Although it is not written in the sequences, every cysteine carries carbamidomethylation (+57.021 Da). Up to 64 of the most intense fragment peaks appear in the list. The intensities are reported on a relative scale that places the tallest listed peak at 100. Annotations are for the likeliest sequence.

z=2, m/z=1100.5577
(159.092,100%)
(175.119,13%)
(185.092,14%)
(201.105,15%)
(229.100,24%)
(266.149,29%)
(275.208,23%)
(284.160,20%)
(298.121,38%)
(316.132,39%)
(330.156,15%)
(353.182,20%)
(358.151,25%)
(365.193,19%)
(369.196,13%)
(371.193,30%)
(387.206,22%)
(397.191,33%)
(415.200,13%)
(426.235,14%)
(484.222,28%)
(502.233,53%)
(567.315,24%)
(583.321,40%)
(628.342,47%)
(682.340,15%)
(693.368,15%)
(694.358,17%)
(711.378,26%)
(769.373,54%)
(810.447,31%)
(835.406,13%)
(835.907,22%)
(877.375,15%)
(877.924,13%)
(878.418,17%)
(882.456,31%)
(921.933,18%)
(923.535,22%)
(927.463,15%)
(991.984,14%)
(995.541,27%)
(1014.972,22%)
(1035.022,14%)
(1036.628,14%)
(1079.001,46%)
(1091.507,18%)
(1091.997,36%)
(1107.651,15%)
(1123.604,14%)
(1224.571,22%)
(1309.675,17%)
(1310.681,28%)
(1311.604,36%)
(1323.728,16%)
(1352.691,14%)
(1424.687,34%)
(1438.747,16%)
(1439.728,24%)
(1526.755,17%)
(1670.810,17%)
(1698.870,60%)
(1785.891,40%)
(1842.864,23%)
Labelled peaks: 583.321 = y5; 711.378 = y6 +Q; 810.447 = y7 +V; 923.535 = y8 +L; 1107.651 = y10 +AL; 1323.728 = y12 +SE; 1438.747 = y13 +D; 1698.870 = y15 +PY; 1785.891 = y16 +S; 229.100 = b2 +MP; 316.132 = b3 +S; 415.200 = b4 +V; 502.233 = b5 +S; 877.375 = b8 +PYD; 877.924 = b16 2+; 927.463 = b17 2+ +V; 693.368 = y6-H2O; 694.358 = y6-NH3; 298.121 = b3-H2O; 397.191 = b4-H2O; 484.222 = b5-H2O; 201.105 = a2; 387.206 = a4; 266.149 = internal PSV-H2O; 284.160 = internal PSV; 365.193 = internal VQH; 371.193 = internal PSVS; 878.418 = b16 2+ 13C
Potential peptides:
1. MPSVSPYDSEALLVQHVQSL, 0.99
Mods: none
Theoretical neutral mass: 2199.0882 Da
Precursor error: +5.8 ppm
Matched intensity: 44%
Backbone bonds with an ion: 13 of 19
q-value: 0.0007
From protein: Saccharopine dehydrogenase [NAD(+), L-lysine-forming] (NEMVEDRAFT_v1g165768, A7S2W5)
Neutral mass: 2199.101 Da
Peptide ends: one end was not made by the enzyme
Stretches of unproven order: M1-P2, P6-Y7, S9-E10, A11-L12, Q18-L20

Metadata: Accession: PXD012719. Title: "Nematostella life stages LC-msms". The sample material stems from Nematostella vectensis. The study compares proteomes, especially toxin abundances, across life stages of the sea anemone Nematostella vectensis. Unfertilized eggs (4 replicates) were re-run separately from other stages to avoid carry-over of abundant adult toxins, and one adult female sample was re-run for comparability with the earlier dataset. The digestion used trypsin. How were the spectra acquired? On Q Exactive, using HCD.